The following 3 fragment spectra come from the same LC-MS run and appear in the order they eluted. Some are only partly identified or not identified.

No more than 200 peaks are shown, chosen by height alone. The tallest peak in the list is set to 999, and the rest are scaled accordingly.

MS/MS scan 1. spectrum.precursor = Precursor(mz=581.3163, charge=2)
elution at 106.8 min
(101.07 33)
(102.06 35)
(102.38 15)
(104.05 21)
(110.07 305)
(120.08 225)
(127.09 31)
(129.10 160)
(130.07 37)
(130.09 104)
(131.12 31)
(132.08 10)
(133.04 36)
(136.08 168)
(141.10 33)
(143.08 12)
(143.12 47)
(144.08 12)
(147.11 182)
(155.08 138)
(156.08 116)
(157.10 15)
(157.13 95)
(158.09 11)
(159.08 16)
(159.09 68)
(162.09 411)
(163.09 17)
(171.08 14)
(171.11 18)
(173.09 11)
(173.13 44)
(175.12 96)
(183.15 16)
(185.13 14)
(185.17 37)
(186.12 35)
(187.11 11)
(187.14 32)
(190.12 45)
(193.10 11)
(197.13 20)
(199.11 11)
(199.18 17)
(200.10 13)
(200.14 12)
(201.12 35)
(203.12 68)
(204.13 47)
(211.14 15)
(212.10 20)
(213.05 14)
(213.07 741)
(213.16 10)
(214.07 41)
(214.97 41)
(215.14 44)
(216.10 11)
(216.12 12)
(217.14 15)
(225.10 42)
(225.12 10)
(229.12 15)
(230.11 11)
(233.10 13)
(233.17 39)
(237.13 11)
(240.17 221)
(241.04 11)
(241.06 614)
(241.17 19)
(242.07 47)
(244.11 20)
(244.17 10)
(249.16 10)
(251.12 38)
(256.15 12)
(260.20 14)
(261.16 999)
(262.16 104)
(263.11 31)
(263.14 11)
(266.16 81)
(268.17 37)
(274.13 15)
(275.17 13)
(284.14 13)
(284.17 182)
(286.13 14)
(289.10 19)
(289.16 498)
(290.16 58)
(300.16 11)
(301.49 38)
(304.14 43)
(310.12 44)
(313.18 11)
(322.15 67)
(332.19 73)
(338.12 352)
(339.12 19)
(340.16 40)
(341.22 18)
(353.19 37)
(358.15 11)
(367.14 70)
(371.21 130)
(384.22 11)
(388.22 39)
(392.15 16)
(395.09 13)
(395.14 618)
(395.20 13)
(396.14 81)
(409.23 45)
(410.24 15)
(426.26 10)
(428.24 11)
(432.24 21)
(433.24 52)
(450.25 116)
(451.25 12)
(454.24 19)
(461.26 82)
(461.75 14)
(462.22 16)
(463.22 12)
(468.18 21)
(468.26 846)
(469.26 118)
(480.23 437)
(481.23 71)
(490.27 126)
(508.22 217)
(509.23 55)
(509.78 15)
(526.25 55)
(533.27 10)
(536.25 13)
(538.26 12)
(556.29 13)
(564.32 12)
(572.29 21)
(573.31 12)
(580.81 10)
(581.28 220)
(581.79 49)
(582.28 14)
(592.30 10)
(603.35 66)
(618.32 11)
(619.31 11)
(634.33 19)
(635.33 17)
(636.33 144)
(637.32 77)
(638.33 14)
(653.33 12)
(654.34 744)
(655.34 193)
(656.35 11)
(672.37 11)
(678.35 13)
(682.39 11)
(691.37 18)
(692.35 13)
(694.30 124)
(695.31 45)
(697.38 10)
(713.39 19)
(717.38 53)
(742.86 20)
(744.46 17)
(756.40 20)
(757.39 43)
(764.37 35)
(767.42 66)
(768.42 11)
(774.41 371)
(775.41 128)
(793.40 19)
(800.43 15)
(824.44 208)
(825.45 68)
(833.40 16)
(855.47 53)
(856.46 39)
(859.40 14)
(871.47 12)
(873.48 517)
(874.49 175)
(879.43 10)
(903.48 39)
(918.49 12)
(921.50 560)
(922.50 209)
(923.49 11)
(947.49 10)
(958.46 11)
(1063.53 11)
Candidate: [Delta:H(2)C(2)]-VYVGNLGTGAGK
Estimated probability: 0.75
Fragment annotation:
129.10  y1-H2O
130.09  y1-NH3
136.08  Imm-Y
147.11  y1
186.12  y2-H2O
187.11  y2-NH3
204.13  y2
212.10  internal-TGA-H2O
230.11  internal-TGA
261.16  a2
262.16  a2 13C
275.17  y3
289.16  b2
290.16  b2 13C
332.19  y4
388.22  b3
428.24  y10-H2O++
433.24  y5
490.27  y6
603.35  y7
672.37  b6
717.38  y8
756.40  y9-H2O
757.39  y9-NH3
774.41  y9
855.47  y10-H2O
856.46  y10-NH3
873.48  y10
874.49  y10 13C

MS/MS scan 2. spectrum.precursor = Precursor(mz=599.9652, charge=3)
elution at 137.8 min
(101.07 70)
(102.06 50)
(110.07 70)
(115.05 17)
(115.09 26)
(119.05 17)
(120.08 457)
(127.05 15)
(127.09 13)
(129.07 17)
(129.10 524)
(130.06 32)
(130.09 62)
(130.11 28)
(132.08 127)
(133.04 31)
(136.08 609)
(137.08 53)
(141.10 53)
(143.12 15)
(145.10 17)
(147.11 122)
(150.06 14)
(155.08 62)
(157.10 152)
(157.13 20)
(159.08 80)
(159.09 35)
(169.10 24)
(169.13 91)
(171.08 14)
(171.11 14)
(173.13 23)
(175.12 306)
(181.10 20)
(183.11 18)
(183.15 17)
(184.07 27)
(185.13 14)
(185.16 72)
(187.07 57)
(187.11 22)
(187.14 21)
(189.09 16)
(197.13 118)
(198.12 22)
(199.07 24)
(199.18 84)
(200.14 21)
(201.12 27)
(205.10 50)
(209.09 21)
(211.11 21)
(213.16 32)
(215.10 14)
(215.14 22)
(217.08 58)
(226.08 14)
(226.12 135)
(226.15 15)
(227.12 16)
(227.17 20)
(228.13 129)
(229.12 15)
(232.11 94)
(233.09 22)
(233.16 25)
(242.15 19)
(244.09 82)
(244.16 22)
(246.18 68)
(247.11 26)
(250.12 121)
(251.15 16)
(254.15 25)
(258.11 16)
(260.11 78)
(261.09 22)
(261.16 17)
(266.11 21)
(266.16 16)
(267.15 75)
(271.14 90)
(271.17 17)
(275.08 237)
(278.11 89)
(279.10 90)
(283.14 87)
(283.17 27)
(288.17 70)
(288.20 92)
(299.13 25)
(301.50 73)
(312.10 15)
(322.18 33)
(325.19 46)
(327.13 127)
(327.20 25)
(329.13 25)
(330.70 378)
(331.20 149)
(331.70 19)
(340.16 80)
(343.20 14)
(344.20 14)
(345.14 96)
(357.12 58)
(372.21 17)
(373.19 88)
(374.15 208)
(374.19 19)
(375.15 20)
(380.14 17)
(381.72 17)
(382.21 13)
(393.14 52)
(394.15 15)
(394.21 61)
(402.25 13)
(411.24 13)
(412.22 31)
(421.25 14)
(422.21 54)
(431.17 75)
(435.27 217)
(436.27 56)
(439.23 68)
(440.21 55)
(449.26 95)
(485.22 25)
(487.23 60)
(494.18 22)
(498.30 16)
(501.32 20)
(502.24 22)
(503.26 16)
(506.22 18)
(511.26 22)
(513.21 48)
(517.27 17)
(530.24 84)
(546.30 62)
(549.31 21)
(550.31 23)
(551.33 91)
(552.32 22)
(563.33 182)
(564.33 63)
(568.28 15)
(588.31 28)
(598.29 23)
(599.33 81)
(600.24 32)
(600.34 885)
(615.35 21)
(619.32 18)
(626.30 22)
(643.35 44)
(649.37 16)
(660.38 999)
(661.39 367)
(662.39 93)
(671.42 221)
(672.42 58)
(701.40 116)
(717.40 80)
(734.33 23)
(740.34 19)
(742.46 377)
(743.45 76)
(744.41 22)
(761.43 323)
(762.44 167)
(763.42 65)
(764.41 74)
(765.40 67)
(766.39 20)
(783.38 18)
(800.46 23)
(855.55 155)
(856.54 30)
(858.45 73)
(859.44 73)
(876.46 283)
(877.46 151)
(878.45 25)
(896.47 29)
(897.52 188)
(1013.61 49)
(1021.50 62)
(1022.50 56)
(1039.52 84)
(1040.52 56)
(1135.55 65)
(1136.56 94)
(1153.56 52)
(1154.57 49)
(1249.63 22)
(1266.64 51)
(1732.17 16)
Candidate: GVNC[Carbamidomethyl]VINYDTPQFIR picked at isotope +2
Estimated probability: 0.99
Fragment annotation:
101.07  Imm-Q
120.08  Imm-F
129.10  a2
130.11  a2 13C
133.04  Imm-C(cam)
136.08  Imm-Y
137.08  Imm-Y 13C
157.10  b2
175.12  y1
185.16  internal-VI-CO
189.09  internal-DT-CO
198.12  internal-PQ-CO
199.07  internal-DT-H2O
200.14  internal-IN-CO
213.16  internal-VI
217.08  internal-DT
226.12  internal-PQ
227.12  internal-PQ 13C
228.13  internal-IN
232.11  internal-C[Carbamidomethyl]V-CO
233.16  internal-FI-CO
250.12  internal-NY-CO
260.11  internal-C[Carbamidomethyl]V
261.16  internal-FI
271.14  b3
275.08  internal-NC[Carbamidomethyl]
278.11  internal-NY
279.10  internal-YD
288.20  y2
322.18  y5-NH3++
327.20  internal-VIN
330.70  y5++
331.20  y5++ 13C
331.70  y5++ 13C2
372.21  y6-H2O++
373.19  internal-PQF
374.15  internal-VNC[Carbamidomethyl]
375.15  internal-VNC[Carbamidomethyl] 13C
380.14  internal-YDT
393.14  internal-NYD
431.17  b4
435.27  y3
436.27  y3 13C
487.23  internal-NC[Carbamidomethyl]VI
502.24  a5
506.22  internal-INYD
511.26  y8-H2O++
513.21  b5-NH3
530.24  b5
546.30  y4-NH3
563.33  y4
568.28  y9-H2O++
626.30  b6-NH3
660.38  y5
661.39  y5 13C
662.39  y5 13C2
740.34  b7-NH3
744.41  y6-NH3
761.43  y6
762.44  y6 13C
858.45  y7-H2O
859.44  y7-H2O 13C
876.46  y7
877.46  y7 13C
1021.50  y8-H2O
1022.50  y8-H2O 13C
1039.52  y8
1040.52  y8 13C
1135.55  y9-H2O
1136.56  y9-H2O 13C
1153.56  y9
1154.57  y9 13C
1249.63  y10-NH3
1266.64  y10

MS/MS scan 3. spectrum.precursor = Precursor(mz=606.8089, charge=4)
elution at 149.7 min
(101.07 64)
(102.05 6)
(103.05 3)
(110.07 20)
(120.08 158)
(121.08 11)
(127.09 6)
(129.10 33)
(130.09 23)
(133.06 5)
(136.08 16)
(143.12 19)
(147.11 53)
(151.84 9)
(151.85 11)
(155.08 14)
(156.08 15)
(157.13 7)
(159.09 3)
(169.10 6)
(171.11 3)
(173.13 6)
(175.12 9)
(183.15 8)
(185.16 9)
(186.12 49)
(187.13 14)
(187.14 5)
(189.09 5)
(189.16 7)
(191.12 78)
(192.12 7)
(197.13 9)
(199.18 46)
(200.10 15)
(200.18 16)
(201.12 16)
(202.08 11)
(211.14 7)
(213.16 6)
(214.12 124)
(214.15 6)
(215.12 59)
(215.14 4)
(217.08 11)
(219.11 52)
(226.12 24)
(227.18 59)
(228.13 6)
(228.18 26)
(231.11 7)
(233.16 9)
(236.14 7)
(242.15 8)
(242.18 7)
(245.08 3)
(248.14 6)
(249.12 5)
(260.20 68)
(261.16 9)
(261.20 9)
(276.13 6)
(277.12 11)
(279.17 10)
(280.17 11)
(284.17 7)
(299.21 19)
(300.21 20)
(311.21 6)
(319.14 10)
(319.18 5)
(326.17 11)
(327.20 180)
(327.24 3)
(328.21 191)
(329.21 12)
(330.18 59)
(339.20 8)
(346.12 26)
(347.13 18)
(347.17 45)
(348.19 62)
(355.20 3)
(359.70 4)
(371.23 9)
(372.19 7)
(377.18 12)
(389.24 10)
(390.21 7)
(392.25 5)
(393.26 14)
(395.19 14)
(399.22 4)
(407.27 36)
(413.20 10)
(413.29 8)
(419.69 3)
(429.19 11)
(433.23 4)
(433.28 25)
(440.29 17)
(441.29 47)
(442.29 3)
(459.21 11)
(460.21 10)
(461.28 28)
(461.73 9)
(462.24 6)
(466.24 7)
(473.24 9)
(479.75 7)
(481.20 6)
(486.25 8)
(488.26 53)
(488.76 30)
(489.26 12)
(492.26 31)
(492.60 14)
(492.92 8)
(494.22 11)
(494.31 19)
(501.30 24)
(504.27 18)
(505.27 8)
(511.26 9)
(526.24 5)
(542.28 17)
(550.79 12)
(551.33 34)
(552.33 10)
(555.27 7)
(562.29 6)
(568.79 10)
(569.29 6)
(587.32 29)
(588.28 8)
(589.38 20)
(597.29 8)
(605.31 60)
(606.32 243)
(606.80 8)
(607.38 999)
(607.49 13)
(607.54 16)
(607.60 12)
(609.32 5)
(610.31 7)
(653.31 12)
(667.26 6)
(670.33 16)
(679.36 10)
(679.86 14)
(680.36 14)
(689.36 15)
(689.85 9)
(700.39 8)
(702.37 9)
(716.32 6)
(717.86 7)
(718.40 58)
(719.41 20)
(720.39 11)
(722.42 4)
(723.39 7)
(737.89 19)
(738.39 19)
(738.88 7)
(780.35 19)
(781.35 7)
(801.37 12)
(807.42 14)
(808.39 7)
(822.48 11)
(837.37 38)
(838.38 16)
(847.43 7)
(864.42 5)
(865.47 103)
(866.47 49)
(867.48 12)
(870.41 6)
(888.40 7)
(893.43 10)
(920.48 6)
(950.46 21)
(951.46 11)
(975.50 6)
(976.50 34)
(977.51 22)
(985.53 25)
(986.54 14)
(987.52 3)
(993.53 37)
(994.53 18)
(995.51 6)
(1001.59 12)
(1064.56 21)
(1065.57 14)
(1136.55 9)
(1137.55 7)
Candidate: AVEH[Carbamidomethyl]LDDLPGALSELSDLHAHK
Estimated probability: 0.20
Not ruled out: AVE[Carbamidomethyl]HLDDLPGALSELSDLHAHK (confidence 0.05)
Same sequence; the site is what is uncertain.
Fragment annotation, assuming the first:
102.05  Imm-E
110.07  Imm-H
129.10  y1-H2O
130.09  y1-NH3
143.12  a2
147.11  y1
171.11  b2
284.17  y2
355.20  y3
492.26  y4
568.79  y10++
588.28  b11++
689.36  y13++
702.37  y6-H2O
720.39  y6
737.89  y14++
738.39  y14++ 13C
807.42  y7
837.37  b7
838.38  b7 13C
920.48  y8
950.46  b8
951.46  b8 13C
1136.55  y10
1137.55  y10 13C

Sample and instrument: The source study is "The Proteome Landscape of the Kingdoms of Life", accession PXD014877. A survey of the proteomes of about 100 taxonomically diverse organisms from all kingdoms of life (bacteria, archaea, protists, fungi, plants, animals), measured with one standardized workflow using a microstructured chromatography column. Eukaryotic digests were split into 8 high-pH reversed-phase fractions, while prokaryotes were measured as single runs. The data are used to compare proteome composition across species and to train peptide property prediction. Enzymatic digestion was performed using trypsin. The spectra come from Q Exactive, and fragmentation was by HCD.